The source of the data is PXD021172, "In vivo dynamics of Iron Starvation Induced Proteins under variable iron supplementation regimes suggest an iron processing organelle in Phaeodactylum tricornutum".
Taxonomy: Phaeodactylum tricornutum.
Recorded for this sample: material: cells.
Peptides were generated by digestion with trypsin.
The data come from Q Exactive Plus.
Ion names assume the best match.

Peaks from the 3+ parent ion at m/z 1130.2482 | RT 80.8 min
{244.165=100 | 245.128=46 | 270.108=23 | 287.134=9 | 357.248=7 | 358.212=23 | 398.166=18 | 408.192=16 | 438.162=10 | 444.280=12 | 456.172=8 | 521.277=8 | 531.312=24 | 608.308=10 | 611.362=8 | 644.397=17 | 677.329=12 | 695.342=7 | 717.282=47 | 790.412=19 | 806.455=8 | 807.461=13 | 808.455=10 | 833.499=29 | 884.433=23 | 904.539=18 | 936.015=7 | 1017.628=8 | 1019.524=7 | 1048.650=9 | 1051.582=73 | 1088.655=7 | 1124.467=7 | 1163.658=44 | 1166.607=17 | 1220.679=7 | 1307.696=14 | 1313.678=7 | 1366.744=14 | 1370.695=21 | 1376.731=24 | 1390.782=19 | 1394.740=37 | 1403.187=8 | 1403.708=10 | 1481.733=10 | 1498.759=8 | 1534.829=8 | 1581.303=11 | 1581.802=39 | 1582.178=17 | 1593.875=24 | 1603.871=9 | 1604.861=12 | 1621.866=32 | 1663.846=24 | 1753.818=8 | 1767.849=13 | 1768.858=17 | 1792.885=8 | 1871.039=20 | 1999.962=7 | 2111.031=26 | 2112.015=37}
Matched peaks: 244.17 is y2; 1051.58 is y9; 1621.87 is b15; 1593.88 is a15; 531.31 is y5; 884.43 is y16++; 358.21 is PFL internal; 270.11 is PGD internal; 1370.70 is y12; 1390.78 is b12; 398.17 is PGDQ internal; 1768.86 is y16 13C; 644.40 is y6; 1166.61 is y10; 408.19 is PFY internal; 1767.85 is y16; 807.46 is y7; 444.28 is y4; 608.31 is PFYLS internal; 1481.73 is y13-NH3; 1534.83 is b14; 611.36 is PFLPR internal; 1498.76 is y13; 521.28 is PFYL internal; 695.34 is PFYLSS internal; 1313.68 is y11; 357.25 is y3
Possible identities:
1) AVPFLPRPINLD(cam)GSSPGDQGFDPFYLSSIPK | 25%
2) (cam)-AVPFLPRPINLDGSSPGDQGFDPFYLSSIPK | 15%
Localization is not certain.